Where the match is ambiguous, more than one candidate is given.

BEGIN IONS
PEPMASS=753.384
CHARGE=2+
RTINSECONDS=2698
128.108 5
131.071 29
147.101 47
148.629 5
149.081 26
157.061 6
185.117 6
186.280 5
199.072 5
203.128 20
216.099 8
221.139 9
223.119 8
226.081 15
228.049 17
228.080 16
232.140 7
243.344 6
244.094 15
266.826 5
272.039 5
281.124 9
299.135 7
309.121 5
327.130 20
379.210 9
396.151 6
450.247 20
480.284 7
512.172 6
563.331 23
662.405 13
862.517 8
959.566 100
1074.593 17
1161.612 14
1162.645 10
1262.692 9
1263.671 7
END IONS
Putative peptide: ENTSDPSLVIAFGR
ID confidence: 99%
Modifications: none
Formula: C65H104N18O23
Explained intensity: 51%
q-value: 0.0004
Taxon: Homo sapiens
Precursor neutral mass: 1504.753 Da
Order not fixed by the main ion series: E1-N2, S7-L8, G13-R14
Interpreted peaks:
  216.10 a(2)
  226.08 b(2)-H2O
  232.14 y(2)
  244.09 b(2)
  327.13 b(3)-H2O
  379.21 y(3)
  450.25 y(4)
  480.28 y(9)(2+)
  563.33 y(5)
  662.41 y(6)
  862.52 y(8)
  959.57 y(9)
  1074.59 y(10)
  1161.61 y(11)
  1262.69 y(12)

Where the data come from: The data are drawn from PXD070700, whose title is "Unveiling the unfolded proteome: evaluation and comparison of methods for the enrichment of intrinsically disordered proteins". The sample was prepared from Homo sapiens. The sample: strain: MDA-MB-231; material: cells; health: breast adenocarcinoma; medium: DMEM with 10% fetal bovine serum; extract: perchloric acid extraction (5%). Digest: trypsin. Tandem mass spectra were obtained on Orbitrap Exploris 240 by means of HCD fragmentation.